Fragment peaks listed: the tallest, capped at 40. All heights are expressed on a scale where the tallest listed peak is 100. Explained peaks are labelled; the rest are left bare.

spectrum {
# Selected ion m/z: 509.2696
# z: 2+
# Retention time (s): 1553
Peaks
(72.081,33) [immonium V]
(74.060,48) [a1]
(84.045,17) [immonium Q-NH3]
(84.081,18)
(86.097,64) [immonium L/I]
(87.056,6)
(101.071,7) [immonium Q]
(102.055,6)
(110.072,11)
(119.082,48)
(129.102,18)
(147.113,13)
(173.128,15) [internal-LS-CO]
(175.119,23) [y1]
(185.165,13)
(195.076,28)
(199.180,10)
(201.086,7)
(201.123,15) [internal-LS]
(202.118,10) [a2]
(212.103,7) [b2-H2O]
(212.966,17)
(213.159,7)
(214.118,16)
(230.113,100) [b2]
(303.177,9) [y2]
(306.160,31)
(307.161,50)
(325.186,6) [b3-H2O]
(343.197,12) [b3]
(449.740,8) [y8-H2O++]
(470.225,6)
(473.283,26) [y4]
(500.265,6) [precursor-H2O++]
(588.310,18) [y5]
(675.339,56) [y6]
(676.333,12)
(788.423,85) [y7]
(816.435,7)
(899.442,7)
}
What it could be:
#1 TQLSDAVQR (confidence 99%)
Modified residues: none | Error: -0.4 ppm | Cleavages seen: 6 of 8 | From protein: t-SNARE domain containing 1 (TSNARE1, A0A3Q1MIK3) | Position in protein: 326-334 | Organism: Bos taurus | Order not fixed by the main ion series: T1-Q2, A6-V7

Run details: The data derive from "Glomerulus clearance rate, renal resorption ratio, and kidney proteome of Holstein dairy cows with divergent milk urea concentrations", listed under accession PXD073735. organism=Bos taurus. Experimental condition: strain: German Holstein; material: kidney cortex and medulla; medium: total mixed ration, 15% crude protein. Proteins were proteolysed with trypsin. Mass spectrometer used: Q Exactive HF.